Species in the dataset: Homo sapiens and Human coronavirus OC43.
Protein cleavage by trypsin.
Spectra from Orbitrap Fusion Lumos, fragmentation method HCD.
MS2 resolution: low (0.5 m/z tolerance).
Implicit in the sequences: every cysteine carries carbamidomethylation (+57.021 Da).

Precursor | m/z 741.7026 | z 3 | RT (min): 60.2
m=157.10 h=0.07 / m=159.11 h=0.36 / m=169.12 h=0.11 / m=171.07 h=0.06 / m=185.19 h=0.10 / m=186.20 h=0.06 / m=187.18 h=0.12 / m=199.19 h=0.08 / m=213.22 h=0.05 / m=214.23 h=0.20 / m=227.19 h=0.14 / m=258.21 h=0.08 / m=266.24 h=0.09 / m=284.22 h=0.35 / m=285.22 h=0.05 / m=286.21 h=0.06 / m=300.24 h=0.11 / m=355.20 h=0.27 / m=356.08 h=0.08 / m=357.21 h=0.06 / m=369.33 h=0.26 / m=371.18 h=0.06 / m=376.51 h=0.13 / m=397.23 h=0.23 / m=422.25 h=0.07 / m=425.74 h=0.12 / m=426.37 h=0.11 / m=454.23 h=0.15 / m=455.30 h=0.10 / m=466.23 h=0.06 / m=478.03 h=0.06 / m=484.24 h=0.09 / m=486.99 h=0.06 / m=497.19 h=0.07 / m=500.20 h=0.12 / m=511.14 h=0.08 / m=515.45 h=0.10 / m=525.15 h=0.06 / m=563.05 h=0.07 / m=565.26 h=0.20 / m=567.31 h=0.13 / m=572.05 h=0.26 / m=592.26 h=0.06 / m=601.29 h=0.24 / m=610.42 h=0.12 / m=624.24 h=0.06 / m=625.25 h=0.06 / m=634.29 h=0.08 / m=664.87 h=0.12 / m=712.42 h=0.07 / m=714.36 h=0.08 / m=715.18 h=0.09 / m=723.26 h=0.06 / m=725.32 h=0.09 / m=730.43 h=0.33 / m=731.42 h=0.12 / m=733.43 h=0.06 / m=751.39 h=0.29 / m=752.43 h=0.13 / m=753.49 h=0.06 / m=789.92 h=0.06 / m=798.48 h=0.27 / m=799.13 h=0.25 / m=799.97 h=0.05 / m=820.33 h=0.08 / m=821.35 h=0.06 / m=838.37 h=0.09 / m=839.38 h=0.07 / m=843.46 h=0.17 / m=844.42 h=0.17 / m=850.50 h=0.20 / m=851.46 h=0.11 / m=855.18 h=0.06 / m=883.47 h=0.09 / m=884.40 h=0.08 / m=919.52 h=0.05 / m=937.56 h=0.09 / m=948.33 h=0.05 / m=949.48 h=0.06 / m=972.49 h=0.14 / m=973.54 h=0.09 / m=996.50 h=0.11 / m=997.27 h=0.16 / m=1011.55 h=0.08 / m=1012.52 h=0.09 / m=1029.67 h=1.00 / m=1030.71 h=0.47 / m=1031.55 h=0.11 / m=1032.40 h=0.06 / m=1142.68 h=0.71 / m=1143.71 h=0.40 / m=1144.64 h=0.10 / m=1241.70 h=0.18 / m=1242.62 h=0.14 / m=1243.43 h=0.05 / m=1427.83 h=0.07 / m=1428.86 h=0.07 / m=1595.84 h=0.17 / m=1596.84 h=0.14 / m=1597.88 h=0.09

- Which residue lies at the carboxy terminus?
  Lysine, i.e. K.

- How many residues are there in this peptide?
  The peptide is 21 residues long.

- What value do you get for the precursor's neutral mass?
  The calculation (m/z − 1.00728) × 3 returns 2222.086 Da.

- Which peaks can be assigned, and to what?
  * 159.11 = imm(W)
* 214.23 = b3-H2O+
* 266.24 = y2-H2O+
* 284.22 = y2+
* 422.25 = y7++
* 486.99 = y8++
* 497.19 = b6-H2O+
* 500.20 = y4+
* 515.45 = y9++ or b6+
* 572.05 = y10++
* 601.29 = y5+
* 610.42 = b7-H2O+
* 664.87 = y18+++
* 712.42 = y6-H2O+
* 714.36 = y12++
* 725.32 = b8+
* 730.43 = y6+
* 731.42 = y6+ isotope
* 798.48 = y14++
* 843.46 = y7+
* 855.18 = y15++
* 883.47 = y16++
* 972.49 = y8+
* 973.54 = y8+ isotope
* 996.50 = y18++
* 1011.55 = y9-H2O+
* 1012.52 = y9-NH3+
* 1029.67 = y9+
* 1030.71 = y9+ isotope
* 1142.68 = y10+
* 1143.71 = y10+ isotope
* 1241.70 = y11+
* 1242.62 = y11+ isotope
* 1427.83 = y12+
* 1428.86 = y12+ isotope
* 1595.84 = y14+
* 1596.84 = y14+ isotope

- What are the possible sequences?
  GSSPEGLPAWVLGELETSEHK
Conf.: near certain